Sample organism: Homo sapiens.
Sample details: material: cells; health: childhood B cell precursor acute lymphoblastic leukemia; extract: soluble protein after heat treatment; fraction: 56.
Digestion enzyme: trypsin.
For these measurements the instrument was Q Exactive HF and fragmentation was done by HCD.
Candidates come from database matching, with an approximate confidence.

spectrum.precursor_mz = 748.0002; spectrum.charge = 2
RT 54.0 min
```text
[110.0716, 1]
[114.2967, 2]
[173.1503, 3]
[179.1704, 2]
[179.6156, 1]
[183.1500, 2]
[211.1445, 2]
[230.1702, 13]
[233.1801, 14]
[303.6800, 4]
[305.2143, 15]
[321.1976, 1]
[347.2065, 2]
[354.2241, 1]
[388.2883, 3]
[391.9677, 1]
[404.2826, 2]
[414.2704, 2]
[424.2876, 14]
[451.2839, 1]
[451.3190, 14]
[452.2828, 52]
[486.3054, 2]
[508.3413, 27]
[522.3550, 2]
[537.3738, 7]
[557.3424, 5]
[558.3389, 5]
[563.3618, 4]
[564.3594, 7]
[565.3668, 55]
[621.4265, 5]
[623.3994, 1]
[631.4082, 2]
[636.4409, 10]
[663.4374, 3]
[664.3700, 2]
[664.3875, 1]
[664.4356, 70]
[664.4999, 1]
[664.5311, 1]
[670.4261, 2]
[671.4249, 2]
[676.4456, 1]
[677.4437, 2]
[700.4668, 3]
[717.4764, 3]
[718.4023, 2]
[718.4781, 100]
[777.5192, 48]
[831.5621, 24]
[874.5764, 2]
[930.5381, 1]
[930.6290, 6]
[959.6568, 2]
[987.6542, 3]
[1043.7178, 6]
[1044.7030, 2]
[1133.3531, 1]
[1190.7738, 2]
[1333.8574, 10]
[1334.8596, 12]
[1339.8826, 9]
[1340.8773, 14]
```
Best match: [TMTpro]-FLVLPLGK[TMTpro]
Chance of being right: 99%
Lower-ranked matches: nothing close
PTMs: a TMTpro tag on the N-terminus and a TMTpro tag on K8
Theoretical neutral mass: 1493.9831 Da
Taxon: Homo sapiens
Order not fixed by the main ion series: none
Assigned peaks: 183.15 -> LP-CO internal, 211.14 -> LP internal, 305.21 -> tag ion, 424.29 -> a1, 451.32 -> y1, 452.28 -> b1, 508.34 -> y2, 537.37 -> a2, 565.37 -> b2, 621.43 -> y3, 636.44 -> a3, 664.44 -> b3, 700.47 -> y4-H2O, 718.48 -> y4, 777.52 -> b4, 831.56 -> y5, 874.58 -> b5, 930.63 -> y6, 959.66 -> a6, 987.65 -> b6, 1043.72 -> y7